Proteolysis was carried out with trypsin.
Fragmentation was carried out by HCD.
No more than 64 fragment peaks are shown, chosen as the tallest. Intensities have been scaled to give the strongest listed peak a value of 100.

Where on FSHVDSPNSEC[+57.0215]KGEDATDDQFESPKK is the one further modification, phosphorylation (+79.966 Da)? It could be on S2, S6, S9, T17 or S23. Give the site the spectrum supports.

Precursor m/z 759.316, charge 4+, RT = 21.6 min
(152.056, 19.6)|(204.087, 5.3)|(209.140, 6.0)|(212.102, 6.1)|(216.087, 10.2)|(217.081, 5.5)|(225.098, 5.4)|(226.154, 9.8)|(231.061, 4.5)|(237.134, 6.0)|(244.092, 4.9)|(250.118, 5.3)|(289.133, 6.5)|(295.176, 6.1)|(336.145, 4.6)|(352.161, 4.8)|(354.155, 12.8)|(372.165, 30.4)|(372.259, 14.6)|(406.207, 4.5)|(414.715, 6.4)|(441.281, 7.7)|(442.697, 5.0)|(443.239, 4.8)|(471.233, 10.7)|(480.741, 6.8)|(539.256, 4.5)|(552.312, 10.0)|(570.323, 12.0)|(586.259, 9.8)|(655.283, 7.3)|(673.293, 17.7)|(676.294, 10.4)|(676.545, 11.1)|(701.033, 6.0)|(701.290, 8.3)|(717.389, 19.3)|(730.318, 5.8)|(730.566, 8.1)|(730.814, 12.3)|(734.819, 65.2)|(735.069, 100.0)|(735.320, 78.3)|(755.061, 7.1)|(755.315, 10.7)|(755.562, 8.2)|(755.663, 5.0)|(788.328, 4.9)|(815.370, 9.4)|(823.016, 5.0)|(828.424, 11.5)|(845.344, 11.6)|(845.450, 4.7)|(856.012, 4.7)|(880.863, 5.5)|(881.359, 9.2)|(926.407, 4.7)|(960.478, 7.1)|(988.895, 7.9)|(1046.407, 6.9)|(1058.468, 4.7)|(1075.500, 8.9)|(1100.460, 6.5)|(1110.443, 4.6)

The evidence from y6 at 815.370, b18^2 at 988.895 and b19^2 at 1046.407 fits S23 and not T17. S23 accounts for y6 at 815.370, b15^2 at 845.344 and b18^2 at 988.895, which S9 cannot do. ion(s): b6 at 673.293, y6 at 815.370 and b15^2 at 845.344 | fits: S23 | does not fit: S6. So it is S23: FSHVDSPNSEC[+57.0215]KGEDATDDQFES[+79.9663]PKK.

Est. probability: 98%
Identified fragments: y3 +PKK = 372.26; y4 +S[+79.9663] = 539.26; y6 +FE = 815.37; b3 +FSH = 372.17; b4 +V = 471.23; b5 +D = 586.26; b6 +S = 673.29; b8^2 +PN = 442.70; b10 +SE = 1100.46; b15^2 = 845.34; b16^2 +A = 880.86; b18^2 +TD = 988.90; b19^2 +D = 1046.41; b20^2 +Q = 1110.44; y4-98 = 441.28; y5-98 = 570.32; y6-98 = 717.39; y7-98 = 845.45; y7-17 = 926.41; y8-98 = 960.48; y8-98^2 = 480.74; y9-98 = 1075.50; b3-18 = 354.16; b6-18 = 655.28; a4 = 443.24; precursor-98^4 = 734.82; precursor-17^4 = 755.06; internal HV-28 = 209.14; internal PN = 212.10; internal SE = 217.08; internal SH = 225.10; internal PK = 226.15; internal DD = 231.06; internal HV = 237.13; internal DQ = 244.09; internal C[+57.0215]K = 289.13; internal HVD = 352.16; precursor-98^4 13C = 735.07; precursor-98^4 13C2 = 735.32; precursor-17^4 13C = 755.32; precursor-17^4 13C2 = 755.56; b16^2 13C = 881.36